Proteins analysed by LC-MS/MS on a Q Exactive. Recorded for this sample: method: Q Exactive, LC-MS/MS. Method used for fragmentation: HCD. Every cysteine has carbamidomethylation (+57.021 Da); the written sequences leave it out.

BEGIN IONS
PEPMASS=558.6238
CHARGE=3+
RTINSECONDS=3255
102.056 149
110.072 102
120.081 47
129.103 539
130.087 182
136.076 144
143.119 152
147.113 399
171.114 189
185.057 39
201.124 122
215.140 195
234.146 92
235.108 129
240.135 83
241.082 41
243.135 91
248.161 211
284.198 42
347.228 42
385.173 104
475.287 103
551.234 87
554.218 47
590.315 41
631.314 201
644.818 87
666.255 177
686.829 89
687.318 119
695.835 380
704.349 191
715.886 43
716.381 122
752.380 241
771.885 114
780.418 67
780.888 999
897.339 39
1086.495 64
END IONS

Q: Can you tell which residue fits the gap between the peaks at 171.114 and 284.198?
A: Observed 113.084, residue mass 113.084, matched to leucine or isoleucine (L/I).

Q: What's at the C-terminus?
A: Lysine, written K.

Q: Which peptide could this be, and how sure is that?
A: LGIENRDATNDQVTK
How sure: secure

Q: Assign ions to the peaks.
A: y14^2+ 780.888, y1-H2O 129.103, y1 147.113, y12^2+ 695.835, y13^2+ 752.380, y2 248.161, y11^2+ 631.314, int IE-CO 215.140, b2 171.114, y1-NH3 130.087, a2 143.119, imm E 102.056, int VT 201.124, y14-H2O^2+ 771.885, y4 475.287, int IE 243.135, y12-H2O^2+ 686.829, b3 284.198, y3 347.228, y5 590.315